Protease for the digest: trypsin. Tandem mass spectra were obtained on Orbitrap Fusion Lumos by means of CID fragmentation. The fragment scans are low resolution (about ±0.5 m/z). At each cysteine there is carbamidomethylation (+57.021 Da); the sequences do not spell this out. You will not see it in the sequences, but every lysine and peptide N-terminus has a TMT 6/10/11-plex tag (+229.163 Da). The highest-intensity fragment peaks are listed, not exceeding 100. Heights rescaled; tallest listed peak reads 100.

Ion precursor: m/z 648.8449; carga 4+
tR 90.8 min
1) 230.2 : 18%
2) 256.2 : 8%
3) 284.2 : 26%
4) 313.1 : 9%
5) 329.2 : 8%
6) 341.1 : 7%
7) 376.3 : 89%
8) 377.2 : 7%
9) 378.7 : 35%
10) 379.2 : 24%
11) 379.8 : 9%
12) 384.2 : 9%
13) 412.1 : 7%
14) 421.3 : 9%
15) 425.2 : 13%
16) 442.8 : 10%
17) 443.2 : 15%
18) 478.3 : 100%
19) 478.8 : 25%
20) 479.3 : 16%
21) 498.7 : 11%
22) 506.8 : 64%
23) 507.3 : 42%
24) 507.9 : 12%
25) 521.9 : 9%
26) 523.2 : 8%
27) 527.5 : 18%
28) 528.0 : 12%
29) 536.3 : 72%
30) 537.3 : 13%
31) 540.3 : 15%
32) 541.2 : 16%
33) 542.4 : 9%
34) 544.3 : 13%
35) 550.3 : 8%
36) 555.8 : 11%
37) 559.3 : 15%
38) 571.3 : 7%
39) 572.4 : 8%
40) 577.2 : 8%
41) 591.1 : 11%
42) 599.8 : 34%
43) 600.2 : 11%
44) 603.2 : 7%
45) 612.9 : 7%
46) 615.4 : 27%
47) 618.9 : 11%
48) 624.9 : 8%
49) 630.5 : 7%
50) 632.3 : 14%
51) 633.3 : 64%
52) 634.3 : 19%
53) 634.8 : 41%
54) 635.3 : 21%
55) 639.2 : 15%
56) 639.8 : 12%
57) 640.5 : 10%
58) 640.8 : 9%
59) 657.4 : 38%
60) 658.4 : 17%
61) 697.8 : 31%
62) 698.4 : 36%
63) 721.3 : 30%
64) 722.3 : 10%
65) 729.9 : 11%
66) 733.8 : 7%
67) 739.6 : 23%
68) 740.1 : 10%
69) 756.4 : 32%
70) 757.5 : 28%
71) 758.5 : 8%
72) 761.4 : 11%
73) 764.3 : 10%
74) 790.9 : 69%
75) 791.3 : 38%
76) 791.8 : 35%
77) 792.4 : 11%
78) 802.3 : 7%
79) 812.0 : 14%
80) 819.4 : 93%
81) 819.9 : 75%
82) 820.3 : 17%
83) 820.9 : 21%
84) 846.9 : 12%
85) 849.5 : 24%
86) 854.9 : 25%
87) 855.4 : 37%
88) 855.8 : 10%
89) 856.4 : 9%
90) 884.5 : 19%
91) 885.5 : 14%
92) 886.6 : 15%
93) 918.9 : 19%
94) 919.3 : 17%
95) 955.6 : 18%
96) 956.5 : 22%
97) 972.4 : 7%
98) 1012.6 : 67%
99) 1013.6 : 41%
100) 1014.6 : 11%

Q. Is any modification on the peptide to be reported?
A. No reportable modification.

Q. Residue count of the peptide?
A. Its length is 20 residues.

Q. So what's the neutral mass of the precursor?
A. Multiplying (m/z − 1.00728) by 4 gives a neutral mass of 2591.350 Da.

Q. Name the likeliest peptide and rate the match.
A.
1. AGSVLVQAGPWVGYEQANCK	99%

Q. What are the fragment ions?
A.
376.3 → y1
377.2 → y1 isotope
536.3 → y2
537.3 → y2 isotope
544.3 → b4
571.3 → y7^2+
599.8 → y8^2+
632.3 → y3-18
657.4 → b5
658.4 → b5 isotope
697.8 → b12^2+
721.3 → y4
722.3 → y4 isotope
756.4 → b6
790.9 → y11^2+
819.4 → y12^2+
849.5 → y5
855.4 → y13^2+
884.5 → b7
918.9 → y14^2+
955.6 → b8
1012.6 → b9
1013.6 → b9 isotope

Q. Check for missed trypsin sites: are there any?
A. None were missed.

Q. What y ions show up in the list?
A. y1, y2, y4, y5, y7, y8, y11, y12, y13 and y14.

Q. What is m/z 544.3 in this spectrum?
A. m/z 544.3 is identified as b4, representing the first 4 residues (AGSV), charge 1+.

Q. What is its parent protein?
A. Beta-crystallin B2 (CRYBB2, P43320, Homo sapiens), residues 49 to 68; the same sequence is also encoded elsewhere (other genes: 1).